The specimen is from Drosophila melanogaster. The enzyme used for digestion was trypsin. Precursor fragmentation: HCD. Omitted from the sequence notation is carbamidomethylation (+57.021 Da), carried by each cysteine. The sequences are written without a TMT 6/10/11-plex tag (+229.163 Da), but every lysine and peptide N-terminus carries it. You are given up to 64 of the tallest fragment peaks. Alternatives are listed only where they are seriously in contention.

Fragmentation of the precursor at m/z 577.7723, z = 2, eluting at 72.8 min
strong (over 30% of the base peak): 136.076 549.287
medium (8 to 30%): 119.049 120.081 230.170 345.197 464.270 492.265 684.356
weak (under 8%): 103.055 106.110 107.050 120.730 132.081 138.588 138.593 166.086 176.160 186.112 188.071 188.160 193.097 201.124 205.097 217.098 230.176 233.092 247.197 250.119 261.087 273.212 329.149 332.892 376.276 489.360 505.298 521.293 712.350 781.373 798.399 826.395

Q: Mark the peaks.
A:
120.081  immonium F
136.076  immonium Y
166.086  y1
205.097  int(FG)
230.170  cleaved tag
329.149  y2
345.197  b1
464.270  a2
492.265  b2
521.293  a3
549.287  b3
684.356  a4
712.350  b4
798.399  a5
826.395  b5

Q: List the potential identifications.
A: DFGYNYF, probability 98%